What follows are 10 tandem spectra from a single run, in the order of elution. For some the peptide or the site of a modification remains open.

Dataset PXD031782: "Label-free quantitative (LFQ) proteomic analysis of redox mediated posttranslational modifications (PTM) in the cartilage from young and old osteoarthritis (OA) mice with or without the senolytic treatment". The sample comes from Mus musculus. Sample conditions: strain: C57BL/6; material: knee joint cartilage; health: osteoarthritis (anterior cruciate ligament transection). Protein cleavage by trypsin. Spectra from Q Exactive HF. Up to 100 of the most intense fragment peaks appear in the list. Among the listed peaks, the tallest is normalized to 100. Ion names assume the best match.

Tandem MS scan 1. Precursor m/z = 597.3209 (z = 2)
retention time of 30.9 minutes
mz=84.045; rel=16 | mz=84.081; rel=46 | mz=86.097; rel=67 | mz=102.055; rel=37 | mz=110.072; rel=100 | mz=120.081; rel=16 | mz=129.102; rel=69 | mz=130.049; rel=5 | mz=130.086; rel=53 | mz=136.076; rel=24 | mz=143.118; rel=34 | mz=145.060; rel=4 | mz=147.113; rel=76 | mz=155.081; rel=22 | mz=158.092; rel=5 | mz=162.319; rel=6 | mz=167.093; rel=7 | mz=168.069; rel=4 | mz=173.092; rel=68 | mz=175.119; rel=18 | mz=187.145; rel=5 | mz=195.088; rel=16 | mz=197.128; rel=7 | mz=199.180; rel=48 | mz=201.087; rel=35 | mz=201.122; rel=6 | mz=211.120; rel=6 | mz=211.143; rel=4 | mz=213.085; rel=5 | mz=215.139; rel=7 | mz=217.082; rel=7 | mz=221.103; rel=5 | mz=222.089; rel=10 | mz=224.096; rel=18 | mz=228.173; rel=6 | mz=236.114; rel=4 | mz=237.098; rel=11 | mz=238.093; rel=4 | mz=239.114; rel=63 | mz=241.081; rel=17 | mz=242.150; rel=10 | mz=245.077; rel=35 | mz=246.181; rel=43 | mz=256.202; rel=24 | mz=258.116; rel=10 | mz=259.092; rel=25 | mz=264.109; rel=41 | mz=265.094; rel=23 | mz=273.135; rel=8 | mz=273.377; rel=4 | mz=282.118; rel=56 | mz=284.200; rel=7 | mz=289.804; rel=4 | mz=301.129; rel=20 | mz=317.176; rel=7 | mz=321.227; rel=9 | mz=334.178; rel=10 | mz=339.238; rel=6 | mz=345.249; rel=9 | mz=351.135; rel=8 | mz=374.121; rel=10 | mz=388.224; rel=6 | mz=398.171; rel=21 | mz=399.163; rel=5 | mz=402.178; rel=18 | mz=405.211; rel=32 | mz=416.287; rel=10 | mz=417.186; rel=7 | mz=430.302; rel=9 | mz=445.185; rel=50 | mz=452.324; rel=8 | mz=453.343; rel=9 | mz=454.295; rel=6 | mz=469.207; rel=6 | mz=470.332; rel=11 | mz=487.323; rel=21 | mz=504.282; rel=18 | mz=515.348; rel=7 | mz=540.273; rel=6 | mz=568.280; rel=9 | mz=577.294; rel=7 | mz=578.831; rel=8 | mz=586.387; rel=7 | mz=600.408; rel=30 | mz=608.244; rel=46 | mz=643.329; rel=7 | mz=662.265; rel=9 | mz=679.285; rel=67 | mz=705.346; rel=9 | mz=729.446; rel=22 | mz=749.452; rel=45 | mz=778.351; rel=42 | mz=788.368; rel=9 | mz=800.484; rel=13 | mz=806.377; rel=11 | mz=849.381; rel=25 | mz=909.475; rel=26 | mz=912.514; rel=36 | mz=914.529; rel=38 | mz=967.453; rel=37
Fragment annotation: 147.113 = y1, 246.181 = y2, 345.249 = y3, 416.287 = y4, 515.348 = y5, 586.387 = y6, 749.452 = y7, 912.514 = y8, 145.060 = b1, 282.118 = b2, 445.185 = b3, 608.244 = b4, 679.285 = b5, 778.351 = b6, 849.381 = b7, 129.102 = y1-18, 130.086 = y1-17, 264.109 = b2-18, 417.186 = a3, 242.150 = int(AVA), 334.178 = int(YAV), 398.171 = int(YYA), 405.211 = int(YAVA), 84.081 = K-17 immonium, 110.072 = H immonium, 136.076 = Y immonium
ID: [Carbamyl]-THYYAVAVVK (prob. 90%)

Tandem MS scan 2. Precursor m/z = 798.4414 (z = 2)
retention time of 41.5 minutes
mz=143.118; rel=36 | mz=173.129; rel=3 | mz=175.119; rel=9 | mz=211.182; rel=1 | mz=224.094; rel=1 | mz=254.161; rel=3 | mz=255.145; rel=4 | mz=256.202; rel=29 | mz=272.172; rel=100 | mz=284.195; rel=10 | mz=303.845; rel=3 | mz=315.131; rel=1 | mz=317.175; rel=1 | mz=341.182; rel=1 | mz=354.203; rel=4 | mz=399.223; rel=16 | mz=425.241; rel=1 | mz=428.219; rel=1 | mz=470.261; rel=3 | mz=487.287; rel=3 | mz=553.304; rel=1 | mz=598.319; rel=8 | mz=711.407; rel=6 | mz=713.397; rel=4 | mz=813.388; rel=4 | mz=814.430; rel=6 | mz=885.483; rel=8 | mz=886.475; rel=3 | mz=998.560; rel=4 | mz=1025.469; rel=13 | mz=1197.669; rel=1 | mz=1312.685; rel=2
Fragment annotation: 175.119 = y1, 272.172 = y2, 713.397 = y7, 814.430 = y8, 885.483 = y9, 998.560 = y10, 1197.669 = y12, 1312.685 = y13, 284.195 = b2, 399.223 = b3, 470.261 = b4, 598.319 = b5, 711.407 = b6, 254.161 = y2-18, 255.145 = y2-17, 143.118 = a1, 256.202 = a2, 315.131 = int(DAQ), 425.241 = int(IVDP)
ID: [Carbamidomethyl]-LLDAQLATGGIVDPR (prob. 75%)

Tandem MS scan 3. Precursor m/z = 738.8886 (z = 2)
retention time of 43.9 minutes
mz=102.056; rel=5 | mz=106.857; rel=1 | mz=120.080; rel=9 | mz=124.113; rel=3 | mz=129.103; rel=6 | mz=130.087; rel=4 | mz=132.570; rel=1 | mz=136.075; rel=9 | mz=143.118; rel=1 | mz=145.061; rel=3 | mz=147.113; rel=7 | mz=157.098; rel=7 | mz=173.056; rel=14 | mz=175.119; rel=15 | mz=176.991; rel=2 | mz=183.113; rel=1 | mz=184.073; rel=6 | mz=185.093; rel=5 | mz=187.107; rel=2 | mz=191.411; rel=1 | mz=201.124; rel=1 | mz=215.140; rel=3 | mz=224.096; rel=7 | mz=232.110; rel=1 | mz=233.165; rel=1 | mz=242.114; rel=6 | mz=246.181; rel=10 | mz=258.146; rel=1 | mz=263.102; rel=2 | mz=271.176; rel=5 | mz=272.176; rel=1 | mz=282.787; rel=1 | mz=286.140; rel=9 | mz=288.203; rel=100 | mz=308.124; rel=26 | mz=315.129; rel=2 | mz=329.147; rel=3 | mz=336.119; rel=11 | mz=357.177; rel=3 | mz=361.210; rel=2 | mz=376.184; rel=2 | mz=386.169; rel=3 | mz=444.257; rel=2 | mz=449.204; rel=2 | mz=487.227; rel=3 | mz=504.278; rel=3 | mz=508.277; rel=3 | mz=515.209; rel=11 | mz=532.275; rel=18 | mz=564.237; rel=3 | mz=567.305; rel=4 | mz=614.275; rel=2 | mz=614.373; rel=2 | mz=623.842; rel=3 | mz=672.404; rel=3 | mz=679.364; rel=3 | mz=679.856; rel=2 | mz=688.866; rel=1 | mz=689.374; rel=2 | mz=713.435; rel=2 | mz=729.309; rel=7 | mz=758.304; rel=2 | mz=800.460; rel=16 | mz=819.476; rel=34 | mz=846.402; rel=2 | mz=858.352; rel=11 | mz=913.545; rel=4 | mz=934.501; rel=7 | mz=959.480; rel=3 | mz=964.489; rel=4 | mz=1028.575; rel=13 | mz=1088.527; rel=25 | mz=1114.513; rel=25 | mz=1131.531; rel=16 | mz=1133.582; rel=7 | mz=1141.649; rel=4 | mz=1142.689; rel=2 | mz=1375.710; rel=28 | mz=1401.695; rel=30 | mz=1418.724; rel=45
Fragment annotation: 175.119 = y1, 272.176 = y2, 444.257 = y4, 614.373 = y6, 713.435 = y7, 800.460 = y8, 913.545 = y9, 1028.575 = y10, 1141.649 = y11, 173.056 = b1, 336.119 = b2, 449.204 = b3, 564.237 = b4, 145.061 = a1, 308.124 = a2, 136.075 = Y immonium
ID: [Carbamidomethyl]-DYIDISVAVATPR (prob. 85%)

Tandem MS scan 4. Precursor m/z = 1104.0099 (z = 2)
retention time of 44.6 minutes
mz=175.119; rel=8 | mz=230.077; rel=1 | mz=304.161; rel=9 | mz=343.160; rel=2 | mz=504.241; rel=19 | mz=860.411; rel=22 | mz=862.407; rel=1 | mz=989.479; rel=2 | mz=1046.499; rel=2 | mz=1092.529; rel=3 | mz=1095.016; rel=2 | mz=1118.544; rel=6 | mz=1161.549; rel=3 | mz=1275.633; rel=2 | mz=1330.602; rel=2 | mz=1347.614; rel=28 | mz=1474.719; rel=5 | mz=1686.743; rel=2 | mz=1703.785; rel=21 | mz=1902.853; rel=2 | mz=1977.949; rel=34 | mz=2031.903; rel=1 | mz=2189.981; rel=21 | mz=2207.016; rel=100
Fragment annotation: 175.119 = y1, 304.161 = y2, 504.241 = y4, 860.411 = y8, 1977.949 = y18, 989.479 = y18^2+, 230.077 = b2, 343.160 = b3, 1161.549 = b10, 1347.614 = b12, 1703.785 = b16, 1686.743 = b16-17, 1095.016 = p-18^2+, 2207.016 = p
ID: NDLQLQVQAEADGLADAEER, carrying a sodium ion in place of a proton (+21.982 Da) at an undetermined site (prob. 40%)

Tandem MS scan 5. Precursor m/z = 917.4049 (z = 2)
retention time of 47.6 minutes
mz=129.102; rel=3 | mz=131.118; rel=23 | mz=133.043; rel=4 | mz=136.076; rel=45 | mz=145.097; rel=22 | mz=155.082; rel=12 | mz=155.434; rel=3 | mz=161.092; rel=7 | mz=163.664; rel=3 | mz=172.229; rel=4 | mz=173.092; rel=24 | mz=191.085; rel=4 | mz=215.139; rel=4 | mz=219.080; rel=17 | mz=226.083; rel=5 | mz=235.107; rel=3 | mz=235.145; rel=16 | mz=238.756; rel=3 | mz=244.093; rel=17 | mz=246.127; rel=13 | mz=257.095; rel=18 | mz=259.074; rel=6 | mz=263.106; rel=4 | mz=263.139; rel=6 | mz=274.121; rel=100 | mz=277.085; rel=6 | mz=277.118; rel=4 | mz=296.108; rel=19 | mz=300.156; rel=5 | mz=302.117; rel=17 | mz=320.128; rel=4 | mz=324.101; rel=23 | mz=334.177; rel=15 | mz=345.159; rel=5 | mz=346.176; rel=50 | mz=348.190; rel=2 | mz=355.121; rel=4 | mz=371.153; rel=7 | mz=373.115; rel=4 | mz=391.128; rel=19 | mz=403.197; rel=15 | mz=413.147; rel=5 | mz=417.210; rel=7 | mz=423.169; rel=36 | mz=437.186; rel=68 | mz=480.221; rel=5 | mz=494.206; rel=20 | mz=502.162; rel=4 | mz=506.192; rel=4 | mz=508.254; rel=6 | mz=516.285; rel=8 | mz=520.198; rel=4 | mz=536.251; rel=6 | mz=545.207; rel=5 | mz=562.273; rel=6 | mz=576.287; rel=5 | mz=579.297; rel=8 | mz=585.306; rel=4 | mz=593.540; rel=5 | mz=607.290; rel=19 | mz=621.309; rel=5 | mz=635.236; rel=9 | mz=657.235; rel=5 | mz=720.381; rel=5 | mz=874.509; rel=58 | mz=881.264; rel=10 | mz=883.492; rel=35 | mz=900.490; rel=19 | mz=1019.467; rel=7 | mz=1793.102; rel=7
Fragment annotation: 161.092 = y2, 274.121 = b2, 437.186 = b3, 536.251 = b4, 607.290 = b5, 720.381 = b6, 246.127 = a2, 579.297 = a5, 300.156 = int(ALD), 302.117 = int(M[Oxidation]AT-18), 320.128 = int(M[Oxidation]AT), 334.177 = int(YVA), 373.115 = int(NEM[Oxidation]-18), 391.128 = int(NEM[Oxidation]), 423.169 = int(C[Carbamidomethyl]YV), 494.206 = int(C[Carbamidomethyl]YVA), 506.192 = int(DFEN), 133.043 = C(cam) immonium, 136.076 = Y immonium
ID: LC[Carbamidomethyl]YVALDFENEM[Oxidation]ATAA (prob. 85%)

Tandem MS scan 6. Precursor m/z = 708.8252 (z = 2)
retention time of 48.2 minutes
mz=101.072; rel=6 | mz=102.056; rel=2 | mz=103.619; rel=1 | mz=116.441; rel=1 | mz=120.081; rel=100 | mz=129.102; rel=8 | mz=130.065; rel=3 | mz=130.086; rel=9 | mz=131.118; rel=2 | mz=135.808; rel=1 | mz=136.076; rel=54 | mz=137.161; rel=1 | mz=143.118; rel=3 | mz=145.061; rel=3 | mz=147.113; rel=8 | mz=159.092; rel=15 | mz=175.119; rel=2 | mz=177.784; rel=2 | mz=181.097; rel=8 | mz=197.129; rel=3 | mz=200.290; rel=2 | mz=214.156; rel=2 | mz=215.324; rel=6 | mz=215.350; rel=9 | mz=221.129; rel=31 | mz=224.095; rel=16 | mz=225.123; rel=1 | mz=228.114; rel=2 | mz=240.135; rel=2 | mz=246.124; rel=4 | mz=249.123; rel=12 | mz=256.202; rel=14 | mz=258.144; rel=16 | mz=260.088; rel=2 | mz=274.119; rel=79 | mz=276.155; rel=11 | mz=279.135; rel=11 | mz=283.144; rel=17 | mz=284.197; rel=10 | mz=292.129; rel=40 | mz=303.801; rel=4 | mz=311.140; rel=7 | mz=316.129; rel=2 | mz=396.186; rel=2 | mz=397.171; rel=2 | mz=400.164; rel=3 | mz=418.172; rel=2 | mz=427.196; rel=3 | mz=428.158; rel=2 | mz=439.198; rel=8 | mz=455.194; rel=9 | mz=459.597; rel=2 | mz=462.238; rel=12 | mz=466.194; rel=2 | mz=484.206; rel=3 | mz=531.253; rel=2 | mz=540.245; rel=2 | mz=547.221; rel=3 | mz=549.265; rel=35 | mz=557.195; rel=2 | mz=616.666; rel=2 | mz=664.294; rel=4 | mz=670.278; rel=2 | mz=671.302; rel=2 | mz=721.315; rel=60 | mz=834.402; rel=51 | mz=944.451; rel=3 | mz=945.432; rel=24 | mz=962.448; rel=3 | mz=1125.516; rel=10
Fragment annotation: 147.113 = y1, 276.155 = y2, 462.238 = y3, 549.265 = y4, 664.294 = y5, 721.315 = y6, 834.402 = y7, 962.448 = y8, 1125.516 = y9, 145.061 = b1, 292.129 = b2, 455.194 = b3, 129.102 = y1-18, 130.086 = y1-17, 258.144 = y2-18, 531.253 = y4-18, 944.451 = y8-18, 945.432 = y8-17, 274.119 = b2-18, 427.196 = a3, 260.088 = int(GDS), 283.144 = int(FY-28), 311.140 = int(FY), 316.129 = int(WE), 439.198 = int(FYQ), 101.072 = Q immonium, 102.056 = E immonium, 120.081 = F immonium, 136.076 = Y immonium, 159.092 = W immonium
ID: [Carbamyl]-TFYQIGDSWEK (prob. 90%)

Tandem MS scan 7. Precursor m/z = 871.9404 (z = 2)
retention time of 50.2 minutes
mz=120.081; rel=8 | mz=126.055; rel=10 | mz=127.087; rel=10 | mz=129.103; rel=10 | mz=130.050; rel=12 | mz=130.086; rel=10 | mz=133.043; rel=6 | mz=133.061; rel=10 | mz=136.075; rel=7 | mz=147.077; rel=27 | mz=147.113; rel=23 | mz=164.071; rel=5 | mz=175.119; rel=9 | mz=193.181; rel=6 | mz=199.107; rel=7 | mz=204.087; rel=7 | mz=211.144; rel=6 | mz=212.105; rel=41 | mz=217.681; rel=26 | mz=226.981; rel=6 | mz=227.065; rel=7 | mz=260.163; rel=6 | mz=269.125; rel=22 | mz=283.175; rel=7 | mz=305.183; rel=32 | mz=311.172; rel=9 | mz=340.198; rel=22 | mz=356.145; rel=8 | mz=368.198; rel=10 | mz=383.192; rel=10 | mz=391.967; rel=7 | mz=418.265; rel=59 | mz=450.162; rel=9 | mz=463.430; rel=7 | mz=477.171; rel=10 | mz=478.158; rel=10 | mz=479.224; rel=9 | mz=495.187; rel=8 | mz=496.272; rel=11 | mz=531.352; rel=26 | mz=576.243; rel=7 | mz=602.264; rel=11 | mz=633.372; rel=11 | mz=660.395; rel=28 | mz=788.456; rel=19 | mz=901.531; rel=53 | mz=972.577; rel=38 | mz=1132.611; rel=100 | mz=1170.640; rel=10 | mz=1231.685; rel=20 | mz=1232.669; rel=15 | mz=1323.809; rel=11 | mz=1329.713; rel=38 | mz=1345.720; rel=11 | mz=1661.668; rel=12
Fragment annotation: 147.113 = y1, 305.183 = y3, 418.265 = y4, 531.352 = y5, 660.395 = y6, 788.456 = y7, 901.531 = y8, 972.577 = y9, 1132.611 = y10, 1231.685 = y11, 1345.720 = y12, 129.103 = y1-18, 130.086 = y1-17, 227.065 = b2-17, 495.187 = b5-17, 212.105 = int(PN), 269.125 = int(GPN), 311.172 = int(PNV), 368.198 = int(GPNV), 133.043 = C(cam) immonium
ID: DQGPNVC[Carbamidomethyl]ALQQ[Deamidated]ILGTK (prob. 95%)

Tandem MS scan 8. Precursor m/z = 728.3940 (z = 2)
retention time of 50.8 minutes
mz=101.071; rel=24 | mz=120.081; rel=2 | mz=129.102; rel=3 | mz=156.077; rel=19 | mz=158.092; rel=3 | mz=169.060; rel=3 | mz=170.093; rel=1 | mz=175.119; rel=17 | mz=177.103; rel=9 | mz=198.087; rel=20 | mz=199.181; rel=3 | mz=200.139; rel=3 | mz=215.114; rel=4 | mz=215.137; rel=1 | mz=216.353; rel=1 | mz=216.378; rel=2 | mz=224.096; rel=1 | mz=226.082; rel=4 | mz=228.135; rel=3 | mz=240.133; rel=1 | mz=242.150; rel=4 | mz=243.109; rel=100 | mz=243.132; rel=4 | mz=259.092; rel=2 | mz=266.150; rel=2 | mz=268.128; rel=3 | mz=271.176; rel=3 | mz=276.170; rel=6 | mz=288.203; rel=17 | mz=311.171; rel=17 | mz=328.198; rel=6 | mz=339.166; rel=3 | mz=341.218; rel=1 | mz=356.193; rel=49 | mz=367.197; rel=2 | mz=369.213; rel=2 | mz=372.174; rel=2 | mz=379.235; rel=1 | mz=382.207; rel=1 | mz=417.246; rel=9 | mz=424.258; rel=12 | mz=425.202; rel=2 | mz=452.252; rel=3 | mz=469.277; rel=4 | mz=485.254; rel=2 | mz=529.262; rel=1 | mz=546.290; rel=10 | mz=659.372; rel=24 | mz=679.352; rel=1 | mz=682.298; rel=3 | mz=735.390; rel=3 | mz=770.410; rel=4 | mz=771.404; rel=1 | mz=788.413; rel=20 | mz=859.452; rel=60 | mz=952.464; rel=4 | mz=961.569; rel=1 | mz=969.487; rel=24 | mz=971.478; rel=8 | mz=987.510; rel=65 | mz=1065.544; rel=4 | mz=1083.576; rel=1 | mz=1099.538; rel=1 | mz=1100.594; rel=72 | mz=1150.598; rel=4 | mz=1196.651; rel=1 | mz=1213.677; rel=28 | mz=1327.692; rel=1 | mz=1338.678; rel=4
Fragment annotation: 175.119 = y1, 288.203 = y2, 417.246 = y3, 546.290 = y4, 659.372 = y5, 788.413 = y6, 859.452 = y7, 987.510 = y8, 1100.594 = y9, 1213.677 = y10, 243.109 = b2, 356.193 = b3, 469.277 = b4, 158.092 = y1-17, 271.176 = y2-17, 529.262 = y4-17, 770.410 = y6-18, 485.254 = y8-18^2+, 1083.576 = y9-17, 1196.651 = y10-17, 226.082 = b2-17, 339.166 = b3-17, 452.252 = b4-17, 101.071 = a1, 215.114 = a2, 328.198 = a3, 200.139 = int(NL-28), 228.135 = int(NL), 242.150 = int(LQ), 243.132 = int(EI), 259.092 = int(EE), 341.218 = int(NLL), 372.174 = int(EIE)
ID: [Carbamidomethyl]-ANLLQAEIEELR (prob. 65%)

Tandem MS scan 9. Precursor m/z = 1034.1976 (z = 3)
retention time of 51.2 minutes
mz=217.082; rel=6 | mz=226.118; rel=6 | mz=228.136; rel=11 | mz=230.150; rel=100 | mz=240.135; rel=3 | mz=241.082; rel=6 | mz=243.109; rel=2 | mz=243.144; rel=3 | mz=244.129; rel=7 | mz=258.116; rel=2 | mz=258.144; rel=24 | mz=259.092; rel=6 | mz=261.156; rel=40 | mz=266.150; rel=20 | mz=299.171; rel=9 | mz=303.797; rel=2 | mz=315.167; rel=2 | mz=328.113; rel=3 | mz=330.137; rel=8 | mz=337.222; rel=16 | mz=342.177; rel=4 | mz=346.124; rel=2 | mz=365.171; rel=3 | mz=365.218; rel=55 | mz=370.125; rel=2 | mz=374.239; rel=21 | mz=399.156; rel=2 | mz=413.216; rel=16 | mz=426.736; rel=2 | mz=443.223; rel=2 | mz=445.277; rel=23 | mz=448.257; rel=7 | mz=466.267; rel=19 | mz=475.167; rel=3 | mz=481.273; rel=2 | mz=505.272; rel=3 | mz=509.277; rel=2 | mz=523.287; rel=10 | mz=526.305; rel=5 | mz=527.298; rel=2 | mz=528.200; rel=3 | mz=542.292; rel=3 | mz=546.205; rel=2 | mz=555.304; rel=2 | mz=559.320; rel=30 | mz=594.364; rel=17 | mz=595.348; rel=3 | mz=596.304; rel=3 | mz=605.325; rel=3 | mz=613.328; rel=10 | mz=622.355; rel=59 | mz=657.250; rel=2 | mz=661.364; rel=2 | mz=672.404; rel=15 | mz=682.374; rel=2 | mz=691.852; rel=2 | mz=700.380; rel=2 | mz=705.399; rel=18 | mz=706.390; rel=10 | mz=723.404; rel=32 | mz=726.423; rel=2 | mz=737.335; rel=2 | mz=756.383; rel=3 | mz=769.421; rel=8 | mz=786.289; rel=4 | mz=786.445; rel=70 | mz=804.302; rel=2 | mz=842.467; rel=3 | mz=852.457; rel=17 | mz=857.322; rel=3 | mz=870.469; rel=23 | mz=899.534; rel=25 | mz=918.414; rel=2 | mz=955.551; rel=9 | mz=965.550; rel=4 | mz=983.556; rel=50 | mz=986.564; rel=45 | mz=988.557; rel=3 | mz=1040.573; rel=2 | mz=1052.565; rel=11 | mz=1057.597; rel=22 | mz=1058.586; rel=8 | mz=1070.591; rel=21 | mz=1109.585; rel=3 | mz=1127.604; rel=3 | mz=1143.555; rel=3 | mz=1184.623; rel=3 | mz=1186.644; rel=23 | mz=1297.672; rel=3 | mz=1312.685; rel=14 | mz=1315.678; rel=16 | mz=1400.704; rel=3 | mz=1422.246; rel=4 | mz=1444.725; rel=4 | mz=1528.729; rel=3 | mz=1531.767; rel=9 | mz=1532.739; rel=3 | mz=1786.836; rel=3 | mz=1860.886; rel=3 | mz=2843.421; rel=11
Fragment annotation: 261.156 = y2, 374.239 = y3, 445.277 = y4, 559.320 = y5, 672.404 = y6, 786.445 = y7, 899.534 = y8, 986.564 = y9, 1057.597 = y10, 1186.644 = y11, 1315.678 = y12, 1444.725 = y13, 1531.767 = y14, 1860.886 = y18, 2843.421 = y28, 258.144 = b2, 523.287 = b5, 622.355 = b6, 723.404 = b7, 1127.604 = b11, 243.144 = y2-18, 244.129 = y2-17, 542.292 = y5-17, 769.421 = y7-17, 1040.573 = y10-17, 1297.672 = y12-18, 240.135 = b2-18, 505.272 = b5-18, 705.399 = b7-18, 230.150 = a2, 594.364 = a6, 217.082 = int(SE), 228.136 = int(IN), 241.082 = int(EE-18), 243.109 = int(GGQ), 259.092 = int(EE), 266.150 = int(PPA), 299.171 = int(LNA), 315.167 = int(SIN), 328.113 = int(SEE-18), 342.177 = int(NLN), 346.124 = int(SEE), 365.218 = int(VPPA), 413.216 = int(NLNA), 466.267 = int(PPAVT), 475.167 = int(SEEE)
ID: [Carbamidomethyl]-TVPPAVTGVTFLSGGQSEEEASINLNAINK (prob. 60%)

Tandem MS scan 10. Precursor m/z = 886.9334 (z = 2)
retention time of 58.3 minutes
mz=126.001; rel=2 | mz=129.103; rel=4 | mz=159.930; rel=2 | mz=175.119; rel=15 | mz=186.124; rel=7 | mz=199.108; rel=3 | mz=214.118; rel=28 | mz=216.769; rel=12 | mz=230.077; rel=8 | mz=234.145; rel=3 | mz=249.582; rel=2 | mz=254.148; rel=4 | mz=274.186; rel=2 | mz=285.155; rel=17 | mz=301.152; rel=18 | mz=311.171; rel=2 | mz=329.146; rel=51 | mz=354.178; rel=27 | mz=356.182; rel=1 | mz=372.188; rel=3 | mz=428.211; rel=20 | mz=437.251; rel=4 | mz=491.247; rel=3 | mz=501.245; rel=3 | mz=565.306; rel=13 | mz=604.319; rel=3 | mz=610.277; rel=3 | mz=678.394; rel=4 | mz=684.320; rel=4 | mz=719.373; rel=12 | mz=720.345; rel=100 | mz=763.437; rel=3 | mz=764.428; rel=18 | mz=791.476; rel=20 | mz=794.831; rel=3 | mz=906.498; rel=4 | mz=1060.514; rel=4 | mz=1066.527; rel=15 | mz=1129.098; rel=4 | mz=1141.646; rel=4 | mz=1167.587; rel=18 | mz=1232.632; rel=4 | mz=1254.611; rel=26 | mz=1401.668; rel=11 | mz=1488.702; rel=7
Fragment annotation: 175.119 = y1, 274.186 = y2, 437.251 = y3, 565.306 = y4, 678.394 = y5, 791.476 = y6, 906.498 = y7, 1066.527 = y8, 1167.587 = y9, 1254.611 = y10, 1401.668 = y11, 1488.702 = y12, 214.118 = b2, 285.155 = b3, 372.188 = b4, 354.178 = b4-18, 501.245 = b5-18, 186.124 = a2
ID: [Carbamyl]-GLASFSTC[Carbamidomethyl]DLIQYVR (prob. 85%)